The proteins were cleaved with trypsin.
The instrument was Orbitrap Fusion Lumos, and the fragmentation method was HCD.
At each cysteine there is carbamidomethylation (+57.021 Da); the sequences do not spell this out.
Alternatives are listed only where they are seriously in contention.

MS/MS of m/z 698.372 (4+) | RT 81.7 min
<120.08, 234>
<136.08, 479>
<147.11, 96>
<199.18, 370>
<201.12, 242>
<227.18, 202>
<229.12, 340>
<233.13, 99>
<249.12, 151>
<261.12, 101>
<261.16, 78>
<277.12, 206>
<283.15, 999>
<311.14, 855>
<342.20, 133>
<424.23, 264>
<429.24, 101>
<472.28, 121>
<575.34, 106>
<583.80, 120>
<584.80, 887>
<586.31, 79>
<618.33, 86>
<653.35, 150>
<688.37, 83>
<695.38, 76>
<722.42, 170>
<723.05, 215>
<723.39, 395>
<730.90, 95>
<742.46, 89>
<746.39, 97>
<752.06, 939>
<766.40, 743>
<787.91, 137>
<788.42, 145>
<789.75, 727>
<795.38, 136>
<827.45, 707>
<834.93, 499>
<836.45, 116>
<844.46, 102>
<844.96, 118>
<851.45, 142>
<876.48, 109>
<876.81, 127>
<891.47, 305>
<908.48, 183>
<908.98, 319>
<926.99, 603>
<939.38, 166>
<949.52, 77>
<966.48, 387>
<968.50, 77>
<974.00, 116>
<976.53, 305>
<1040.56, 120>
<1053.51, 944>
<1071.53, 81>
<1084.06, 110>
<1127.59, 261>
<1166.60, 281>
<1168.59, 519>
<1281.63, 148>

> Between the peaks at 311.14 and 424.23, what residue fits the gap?
gap=113.09; residue=leucine or isoleucine (L/I); residue mass=113.08

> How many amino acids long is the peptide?
24 residues.

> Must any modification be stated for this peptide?
No modification to report.

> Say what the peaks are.
742.46: y(7), 653.35: y(11)++, 766.40: y(13)++ +PE, 834.93: y(14)++ +H, 891.47: y(15)++ +L, 926.99: y(16)++ +A, 618.33: y(16)+++, 976.53: y(17)++ +V, 1040.56: y(18)++ +Q, 1084.06: y(19)++ +S, 723.05: y(19)+++, 1127.59: y(20)++ +S, 752.06: y(20)+++, 789.75: y(21)+++ +L, 827.45: y(22)+++ +L, 311.14: b(2) +YF, 424.23: b(3) +L, 283.15: a(2), 199.18: LL-CO internal, 201.12: LS internal, 227.18: LL internal, 261.16: FL internal, 120.08: immonium F, 136.08: immonium Y

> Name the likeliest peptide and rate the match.
YFLLSSQVALHPEYREDLAALQAR, almost certain, 99%
Likely co-fragmented peptide: LDISDEFSEVIK/2 at m/z 697.86, with 147.11: y(1), 229.12: b(2), 342.20: b(3), 429.24: b(4), 575.34: y(5), 851.45: y(7), 966.48: y(8), 1053.51: y(9), 1166.60: y(10), 1281.63: y(11)